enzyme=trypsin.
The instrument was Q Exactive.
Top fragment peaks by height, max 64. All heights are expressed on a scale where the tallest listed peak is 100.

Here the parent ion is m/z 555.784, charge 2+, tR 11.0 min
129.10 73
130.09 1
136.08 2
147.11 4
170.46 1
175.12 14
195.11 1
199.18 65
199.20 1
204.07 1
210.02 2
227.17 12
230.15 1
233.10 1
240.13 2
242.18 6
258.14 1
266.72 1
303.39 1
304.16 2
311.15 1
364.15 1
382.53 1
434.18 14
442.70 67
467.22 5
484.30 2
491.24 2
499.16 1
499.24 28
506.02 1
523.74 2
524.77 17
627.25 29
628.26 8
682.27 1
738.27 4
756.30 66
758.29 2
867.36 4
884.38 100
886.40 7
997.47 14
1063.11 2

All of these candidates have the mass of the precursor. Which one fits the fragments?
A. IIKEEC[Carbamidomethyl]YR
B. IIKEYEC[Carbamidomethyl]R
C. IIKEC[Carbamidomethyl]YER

Answer: C

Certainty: 0.99
Peak annotations: y1 175.12, y2 304.16, y3 467.22, y4 627.25, y5 756.30, y6 884.38, y6++ 442.70, y7 997.47, y7++ 499.24, b2 227.17, b4 484.30, y5-H2O 738.27, y6-NH3 867.36, y6-NH3++ 434.18, a2 199.18, internal-KE-CO 230.15, internal-KE-H2O 240.13, internal-IK 242.18, internal-KE 258.14, imm. Y 136.08